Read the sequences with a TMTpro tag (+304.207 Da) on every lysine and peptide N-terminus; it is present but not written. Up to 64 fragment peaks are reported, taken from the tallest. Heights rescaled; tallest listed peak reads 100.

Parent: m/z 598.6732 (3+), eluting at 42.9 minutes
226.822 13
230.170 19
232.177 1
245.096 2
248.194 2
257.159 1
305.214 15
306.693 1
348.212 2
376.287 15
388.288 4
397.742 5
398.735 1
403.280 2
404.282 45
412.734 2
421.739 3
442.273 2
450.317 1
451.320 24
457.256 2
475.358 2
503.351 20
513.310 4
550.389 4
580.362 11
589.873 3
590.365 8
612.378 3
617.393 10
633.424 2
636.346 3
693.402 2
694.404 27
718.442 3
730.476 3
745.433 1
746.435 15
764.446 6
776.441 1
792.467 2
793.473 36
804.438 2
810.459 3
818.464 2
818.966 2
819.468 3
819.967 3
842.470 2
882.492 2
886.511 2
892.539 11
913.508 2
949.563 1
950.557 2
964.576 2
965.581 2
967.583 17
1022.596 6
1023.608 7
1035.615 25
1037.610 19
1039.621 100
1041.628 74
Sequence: HAVTEASPM[+15.9949]VK
Posterior probability: 0.90
Mods: oxidation on M9; Molecular formula: C66[13C]14H134N16[15N]4O23S; Calculated mass: 1793.0003 Da; Share of listed intensity explained: 12%; Bonds covered: 8 of 10; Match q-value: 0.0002; Neutral mass: 1792.998 Da
Peak assignments: 451.32 (y1+) | 305.21 (cleaved tag) | 397.74 (y4++) | 550.39 (y2+) | 513.31 (b2+) | 730.48 (y4-CH4SO+) | 421.74 (b5++) | 612.38 (b3+) | 348.21 (b4-H2O++) | 442.27 (b1+) | 842.47 (b5+) | 412.73 (b5-H2O++) | 633.42 (y3-CH4SO+) | 457.26 (b6++) | 913.51 (b6+) | 257.16 (b2++) | 306.69 (b3++)

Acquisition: enzyme=trypsin. Instrument of acquisition: Orbitrap Fusion Lumos.